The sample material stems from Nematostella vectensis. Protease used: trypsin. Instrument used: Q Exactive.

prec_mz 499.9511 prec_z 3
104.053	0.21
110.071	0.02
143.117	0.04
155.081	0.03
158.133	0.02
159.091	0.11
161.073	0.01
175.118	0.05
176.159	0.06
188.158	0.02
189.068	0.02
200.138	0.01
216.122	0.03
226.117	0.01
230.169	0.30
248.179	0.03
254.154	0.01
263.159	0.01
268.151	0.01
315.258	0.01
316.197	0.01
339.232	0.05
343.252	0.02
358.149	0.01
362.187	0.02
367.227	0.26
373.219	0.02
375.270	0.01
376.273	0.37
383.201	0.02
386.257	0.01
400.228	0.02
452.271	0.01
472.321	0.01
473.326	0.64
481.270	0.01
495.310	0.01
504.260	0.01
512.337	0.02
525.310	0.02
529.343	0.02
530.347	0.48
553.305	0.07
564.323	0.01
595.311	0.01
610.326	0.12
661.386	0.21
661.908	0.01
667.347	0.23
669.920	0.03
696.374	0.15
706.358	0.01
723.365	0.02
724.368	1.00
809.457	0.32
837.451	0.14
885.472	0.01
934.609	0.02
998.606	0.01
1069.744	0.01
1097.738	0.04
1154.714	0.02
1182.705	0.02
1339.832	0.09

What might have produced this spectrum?
1. [TMT6plex]-HWGGGIMGPK[TMT6plex] (prob. 0.99)

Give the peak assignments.
| m/z | ion |
|---|---|
| 104.053 | immonium M |
| 110.071 | immonium H |
| 155.081 | internal-GP |
| 159.091 | immonium W |
| 161.073 | internal-MG-CO |
| 189.068 | internal-MG |
| 230.169 | whole tag |
| 268.151 | b2-H2O++ |
| 339.232 | a1 |
| 358.149 | internal-WGGG |
| 367.227 | b1 |
| 376.273 | y1 |
| 473.326 | y2 |
| 504.260 | b8-H2O++ |
| 512.337 | y3-H2O |
| 525.310 | a2 |
| 530.347 | y3 |
| 553.305 | b2 |
| 610.326 | b3 |
| 661.386 | y4 |
| 667.347 | b4 |
| 696.374 | a5 |
| 706.358 | b5-H2O |
| 724.368 | b5 |
| 809.457 | a6 |
| 837.451 | b6 |